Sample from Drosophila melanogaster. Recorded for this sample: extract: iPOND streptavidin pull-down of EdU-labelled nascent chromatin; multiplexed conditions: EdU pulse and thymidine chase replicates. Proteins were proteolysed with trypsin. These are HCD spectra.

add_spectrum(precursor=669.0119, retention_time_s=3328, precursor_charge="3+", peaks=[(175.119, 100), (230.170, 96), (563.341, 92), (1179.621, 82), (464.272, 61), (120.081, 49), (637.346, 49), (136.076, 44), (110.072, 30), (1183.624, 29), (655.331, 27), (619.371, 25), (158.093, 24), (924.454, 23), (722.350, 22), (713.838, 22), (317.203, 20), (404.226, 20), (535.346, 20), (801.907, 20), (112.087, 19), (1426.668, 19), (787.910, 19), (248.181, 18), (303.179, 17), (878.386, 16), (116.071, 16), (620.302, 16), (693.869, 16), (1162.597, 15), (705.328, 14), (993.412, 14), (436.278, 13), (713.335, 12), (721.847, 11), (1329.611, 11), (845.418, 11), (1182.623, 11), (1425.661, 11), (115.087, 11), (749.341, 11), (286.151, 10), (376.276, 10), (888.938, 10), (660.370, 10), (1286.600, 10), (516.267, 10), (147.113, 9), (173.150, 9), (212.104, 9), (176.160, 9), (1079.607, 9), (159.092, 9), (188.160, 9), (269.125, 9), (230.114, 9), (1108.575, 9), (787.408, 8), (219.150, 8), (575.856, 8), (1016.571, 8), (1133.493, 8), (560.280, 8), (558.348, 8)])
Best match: (tmt)-SFVPPVRDEESETQR (high, 99%)
Mods: a TMT 6/10/11-plex tag on the N-terminus
Chemical formula: C83[13C]4H138N23[15N]O30
Theoretical neutral mass: 2004.0115 Da
Mass error: +1.2 ppm
Cleavages seen: 10 of 14
Order not fixed by the main ion series: P4-R7, S11-E12
Explained peaks:
| m/z | ion |
|---|---|
| 112.087 | immonium R-NH3 |
| 120.081 | immonium F |
| 158.093 | y1-NH3+ |
| 175.119 | y1+ |
| 230.170 | tag ion |
| 286.151 | y2-NH3+ |
| 303.179 | y2+ |
| 317.203 | b1+ |
| 404.226 | y3+ |
| 436.278 | a2+ |
| 464.272 | b2+ |
| 535.346 | a3+ |
| 563.341 | b3+ |
| 620.302 | y5+ |
| 713.335 | y12-NH3++ |
| 713.838 | y12-NH3++ isotope |
| 721.847 | y12++ |
| 749.341 | y6+ |
| 878.386 | y7+ |
| 993.412 | y8+ |
| 1425.661 | y12-NH3+ |
| 1426.668 | y12-NH3+ isotope |